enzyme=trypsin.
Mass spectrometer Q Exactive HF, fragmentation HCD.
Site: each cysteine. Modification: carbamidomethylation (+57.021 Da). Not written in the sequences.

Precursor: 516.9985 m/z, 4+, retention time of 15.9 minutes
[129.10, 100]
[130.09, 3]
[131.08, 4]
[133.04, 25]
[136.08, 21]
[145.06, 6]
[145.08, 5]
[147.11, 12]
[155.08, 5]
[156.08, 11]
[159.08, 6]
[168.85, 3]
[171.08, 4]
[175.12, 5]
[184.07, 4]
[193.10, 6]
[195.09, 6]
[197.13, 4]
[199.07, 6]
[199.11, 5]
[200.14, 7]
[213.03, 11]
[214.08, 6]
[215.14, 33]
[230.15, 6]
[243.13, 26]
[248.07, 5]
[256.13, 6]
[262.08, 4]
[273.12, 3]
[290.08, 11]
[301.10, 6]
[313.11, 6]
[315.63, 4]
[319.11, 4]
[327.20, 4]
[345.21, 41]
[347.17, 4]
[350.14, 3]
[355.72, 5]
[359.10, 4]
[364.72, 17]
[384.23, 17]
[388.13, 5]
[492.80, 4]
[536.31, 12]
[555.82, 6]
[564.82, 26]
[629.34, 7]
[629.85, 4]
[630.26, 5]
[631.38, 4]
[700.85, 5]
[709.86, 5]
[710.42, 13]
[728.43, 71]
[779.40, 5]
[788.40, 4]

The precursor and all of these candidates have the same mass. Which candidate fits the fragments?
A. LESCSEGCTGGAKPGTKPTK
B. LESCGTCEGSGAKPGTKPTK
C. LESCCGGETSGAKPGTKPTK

B

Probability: 99%
Identified fragments: 129.10 -> y1-18, 130.09 -> y1-17, 131.08 -> internal-GT-28, 133.04 -> imm. C(cam), 145.06 -> internal-GS, 147.11 -> y1, 155.08 -> internal-PG, 159.08 -> internal-GT, 199.11 -> internal-PT, 200.14 -> internal-AK, 215.14 -> a2, 230.15 -> y2-18, 243.13 -> b2, 248.07 -> internal-SC, 256.13 -> internal-PGT, 262.08 -> internal-TC, 273.12 -> internal-GSGA, 290.08 -> internal-CE, 301.10 -> internal-CGT-18, 319.11 -> internal-CGT, 327.20 -> y3-18, 345.21 -> y3, 355.72 -> y7-18^2+, 364.72 -> y7^2+, 384.23 -> internal-KPGT, 492.80 -> y10^2+, 536.31 -> y11^2+, 555.82 -> y12-18^2+, 564.82 -> y12^2+, 629.34 -> y13^2+, 630.26 -> b6-18, 631.38 -> y6, 700.85 -> y14-17^2+, 710.42 -> y7-18, 728.43 -> y7, 779.40 -> y16-18^2+, 788.40 -> y16^2+